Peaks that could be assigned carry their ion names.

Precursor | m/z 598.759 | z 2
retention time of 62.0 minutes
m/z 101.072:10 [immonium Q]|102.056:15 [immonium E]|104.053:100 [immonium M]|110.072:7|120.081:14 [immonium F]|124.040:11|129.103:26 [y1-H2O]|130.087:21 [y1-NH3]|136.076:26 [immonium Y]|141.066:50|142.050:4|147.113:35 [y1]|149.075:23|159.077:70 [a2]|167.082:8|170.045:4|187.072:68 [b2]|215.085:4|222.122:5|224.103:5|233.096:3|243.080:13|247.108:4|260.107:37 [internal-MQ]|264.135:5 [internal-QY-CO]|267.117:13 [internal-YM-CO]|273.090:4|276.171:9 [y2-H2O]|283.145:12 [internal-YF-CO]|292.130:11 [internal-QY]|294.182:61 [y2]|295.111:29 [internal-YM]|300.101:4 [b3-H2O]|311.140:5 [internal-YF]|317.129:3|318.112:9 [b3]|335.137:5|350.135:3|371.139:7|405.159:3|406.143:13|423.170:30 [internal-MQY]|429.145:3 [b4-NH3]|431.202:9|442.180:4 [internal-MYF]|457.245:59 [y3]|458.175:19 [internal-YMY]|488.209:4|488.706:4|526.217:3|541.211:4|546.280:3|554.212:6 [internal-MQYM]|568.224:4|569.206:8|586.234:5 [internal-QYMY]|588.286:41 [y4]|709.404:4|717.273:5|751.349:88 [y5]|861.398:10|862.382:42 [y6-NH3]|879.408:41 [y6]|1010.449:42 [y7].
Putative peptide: GEMQYMYFK [near certain]
Modified residues: none; Elemental formula: C55H77N11O15S2; Bonds covered: 7 of 8; Protein match: Ubiquitin carboxyl-terminal hydrolase 47 (USP47, Q96K76); Residues: 1027-1035; Protein's organism: Homo sapiens

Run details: Organism: Homo sapiens. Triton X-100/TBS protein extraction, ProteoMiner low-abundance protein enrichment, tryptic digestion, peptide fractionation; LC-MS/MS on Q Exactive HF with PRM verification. Sample conditions: material: bladder tissue; method: LC-MS/MS, Q Exactive HF. Peptides were generated by digestion with trypsin. Note that fragmentation was by HCD.